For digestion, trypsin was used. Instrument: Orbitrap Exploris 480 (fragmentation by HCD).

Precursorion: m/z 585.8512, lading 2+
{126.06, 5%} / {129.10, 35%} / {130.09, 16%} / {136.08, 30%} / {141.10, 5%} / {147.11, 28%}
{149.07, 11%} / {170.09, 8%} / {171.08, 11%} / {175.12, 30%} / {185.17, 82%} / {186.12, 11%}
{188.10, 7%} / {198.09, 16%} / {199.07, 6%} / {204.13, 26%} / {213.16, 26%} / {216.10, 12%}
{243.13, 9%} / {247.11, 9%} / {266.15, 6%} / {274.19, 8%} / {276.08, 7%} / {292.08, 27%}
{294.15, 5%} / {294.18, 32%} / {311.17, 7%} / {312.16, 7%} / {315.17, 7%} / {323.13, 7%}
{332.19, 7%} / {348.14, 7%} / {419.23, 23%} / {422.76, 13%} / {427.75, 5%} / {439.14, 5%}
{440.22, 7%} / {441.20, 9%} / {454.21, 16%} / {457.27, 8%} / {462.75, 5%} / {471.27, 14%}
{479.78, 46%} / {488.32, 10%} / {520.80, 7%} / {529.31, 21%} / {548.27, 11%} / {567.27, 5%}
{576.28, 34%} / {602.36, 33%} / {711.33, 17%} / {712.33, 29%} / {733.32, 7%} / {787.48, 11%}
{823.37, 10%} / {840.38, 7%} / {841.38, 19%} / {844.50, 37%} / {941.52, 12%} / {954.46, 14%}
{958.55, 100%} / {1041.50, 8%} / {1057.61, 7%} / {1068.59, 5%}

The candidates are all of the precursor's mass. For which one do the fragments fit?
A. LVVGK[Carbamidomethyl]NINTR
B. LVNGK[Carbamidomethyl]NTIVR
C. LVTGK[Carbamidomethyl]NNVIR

Answer: B
How many b and y ions match? 6 for A, 12 for B and 6 for C.

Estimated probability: 90%
Peak assignments:
m/z 175.12: y1+
m/z 274.19: y2+
m/z 488.32: y4+
m/z 602.36: y5+
m/z 787.48: y6+
m/z 844.50: y7+
m/z 422.76: y7++
m/z 958.55: y8+
m/z 479.78: y8++
m/z 1057.61: y9+
m/z 529.31: y9++
m/z 213.16: b2+
m/z 941.52: y8-NH3+
m/z 471.27: y8-NH3++
m/z 520.80: y9-NH3++
m/z 185.17: a2+
m/z 188.10: int NT-CO
m/z 198.09: int NT-H2O
m/z 216.10: int NT